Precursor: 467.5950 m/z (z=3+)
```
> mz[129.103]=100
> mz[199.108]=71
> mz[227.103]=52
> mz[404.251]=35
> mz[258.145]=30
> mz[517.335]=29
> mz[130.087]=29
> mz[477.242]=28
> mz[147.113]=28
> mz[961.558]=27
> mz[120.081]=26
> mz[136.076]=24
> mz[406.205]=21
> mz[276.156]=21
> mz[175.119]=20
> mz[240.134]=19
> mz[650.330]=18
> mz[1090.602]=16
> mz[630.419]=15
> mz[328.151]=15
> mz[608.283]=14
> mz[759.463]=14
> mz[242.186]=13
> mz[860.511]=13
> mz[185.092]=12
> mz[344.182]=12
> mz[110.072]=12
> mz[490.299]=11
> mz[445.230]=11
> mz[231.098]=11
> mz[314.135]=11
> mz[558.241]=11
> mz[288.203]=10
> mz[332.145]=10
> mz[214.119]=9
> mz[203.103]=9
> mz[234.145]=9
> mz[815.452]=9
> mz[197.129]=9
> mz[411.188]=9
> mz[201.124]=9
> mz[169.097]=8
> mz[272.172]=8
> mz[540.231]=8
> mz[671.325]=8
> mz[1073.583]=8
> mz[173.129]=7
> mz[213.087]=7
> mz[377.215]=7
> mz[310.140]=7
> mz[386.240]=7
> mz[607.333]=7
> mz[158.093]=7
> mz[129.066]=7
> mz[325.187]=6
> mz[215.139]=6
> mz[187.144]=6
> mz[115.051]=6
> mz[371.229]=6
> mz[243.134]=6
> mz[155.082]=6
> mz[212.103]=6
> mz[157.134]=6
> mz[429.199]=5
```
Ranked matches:
* GGVPETTELLKEK	99%
Mods: none; Calculated mass: 1399.7559 Da; Precursor mass error: +5.2 ppm; Share of listed intensity explained: 48%; Cleavages seen: 11 of 12; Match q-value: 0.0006; Source protein: Aldehyde dehydrogenase, dimeric NADP-preferring (Aldh3a1, P47739); Observed mass: 1399.763 Da; Residues whose order the peaks leave open: none
Identified fragments: 115.051 [b2], 129.103 [y1-H2O], 130.087 [y1-NH3], 147.113 [y1], 214.119 [b3], 258.145 [y2-H2O], 276.156 [y2], 310.140 [PET-H2O internal], 314.135 [ETT-H2O internal], 328.151 [PET internal], 332.145 [ETT internal], 344.182 [TEL internal], 371.229 [y6-H2O(2+)], 386.240 [y3-H2O], 404.251 [y3], 429.199 [PETT internal], 445.230 [TTEL internal], 517.335 [y4], 558.241 [PETTE internal], 630.419 [y5], 671.325 [PETTEL internal], 759.463 [y6], 860.511 [y7], 961.558 [y8], 1073.583 [y9-NH3], 1090.602 [y9]

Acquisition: organism=Mus musculus. Recorded for this sample: strain: C57BL/6J; material: isolated lung alveolar type 2 cells; genotype: Sftpc I73T knock-in with Emc3 deletion in AT2 cells (I73T/CreERT;Emc3 flox/flox). Proteolysis: trypsin. How were the spectra acquired? On Q Exactive HF, using HCD.